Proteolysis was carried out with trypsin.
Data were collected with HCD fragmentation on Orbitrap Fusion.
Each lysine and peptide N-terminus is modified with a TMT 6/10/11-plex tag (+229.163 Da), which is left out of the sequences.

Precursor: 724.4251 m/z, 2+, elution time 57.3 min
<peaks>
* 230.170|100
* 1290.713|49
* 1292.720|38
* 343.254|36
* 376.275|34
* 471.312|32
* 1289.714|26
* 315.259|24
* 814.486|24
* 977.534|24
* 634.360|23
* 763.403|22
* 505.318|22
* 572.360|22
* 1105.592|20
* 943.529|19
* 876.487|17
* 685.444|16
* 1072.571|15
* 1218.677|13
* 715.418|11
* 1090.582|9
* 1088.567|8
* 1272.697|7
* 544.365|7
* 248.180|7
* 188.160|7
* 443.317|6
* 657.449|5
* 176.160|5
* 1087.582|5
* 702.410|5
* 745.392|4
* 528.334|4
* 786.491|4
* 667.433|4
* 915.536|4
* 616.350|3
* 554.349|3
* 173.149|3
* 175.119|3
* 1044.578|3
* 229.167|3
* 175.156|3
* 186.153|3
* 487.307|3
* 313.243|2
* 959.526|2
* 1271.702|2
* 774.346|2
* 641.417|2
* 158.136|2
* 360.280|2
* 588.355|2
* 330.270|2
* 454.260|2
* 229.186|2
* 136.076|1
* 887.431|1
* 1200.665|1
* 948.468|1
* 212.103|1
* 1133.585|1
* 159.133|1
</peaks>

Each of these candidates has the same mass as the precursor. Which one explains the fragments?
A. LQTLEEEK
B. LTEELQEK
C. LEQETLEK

A

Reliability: secure, 99%
Ion assignments: 376.275 y1, 505.318 y2, 634.360 y3, 763.403 y4, 876.487 y5, 977.534 y6, 1105.592 y7, 343.254 b1, 471.312 b2, 572.360 b3, 685.444 b4, 814.486 b5, 943.529 b6, 1072.571 b7, 487.307 y2-H2O, 616.350 y3-H2O, 745.392 y4-H2O, 959.526 y6-H2O, 1087.582 y7-H2O, 1088.567 y7-NH3, 554.349 b3-H2O, 667.433 b4-H2O, 315.259 a1, 443.317 a2, 544.365 a3, 657.449 a4, 786.491 a5, 915.536 a6, 1044.578 a7, 715.418 precursor-H2O(2+), 230.170 tag ion